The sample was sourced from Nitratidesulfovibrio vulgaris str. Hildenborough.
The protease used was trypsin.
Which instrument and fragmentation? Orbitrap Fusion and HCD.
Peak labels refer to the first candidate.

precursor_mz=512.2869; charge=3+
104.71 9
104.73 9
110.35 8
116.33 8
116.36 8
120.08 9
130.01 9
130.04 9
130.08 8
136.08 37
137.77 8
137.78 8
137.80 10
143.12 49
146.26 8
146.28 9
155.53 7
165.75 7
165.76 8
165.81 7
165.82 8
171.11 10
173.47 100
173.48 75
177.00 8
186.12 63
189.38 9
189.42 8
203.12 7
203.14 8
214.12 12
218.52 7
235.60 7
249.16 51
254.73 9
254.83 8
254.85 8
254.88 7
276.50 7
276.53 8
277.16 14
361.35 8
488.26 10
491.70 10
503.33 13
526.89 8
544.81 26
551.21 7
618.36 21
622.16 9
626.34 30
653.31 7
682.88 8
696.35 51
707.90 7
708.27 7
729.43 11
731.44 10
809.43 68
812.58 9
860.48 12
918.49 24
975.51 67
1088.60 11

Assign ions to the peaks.
y4 503.33, y5 +D 618.36, y6 +I 731.44, y7 +E 860.48, y8 +D 975.51, y8^2 488.26, y9 +I 1088.60, y9^2 544.81, y10^2 +Y 626.34, y11^2 +I 682.88, b2 +GI 171.11, a2 143.12, imm Y 136.08

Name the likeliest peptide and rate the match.
GIIYIDEIDKISR (confidence 0.99)

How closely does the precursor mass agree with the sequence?
Against the calculated m/z of 512.2874, the error is -0.9 ppm.

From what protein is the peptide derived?
ATP-dependent Clp protease ATP-binding subunit ClpX (clpX, Q72CE7), residues 177 to 189.

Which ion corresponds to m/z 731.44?
m/z 731.44 is labelled y6, which refers to the last 6 residues (IDKISR), charge 1+.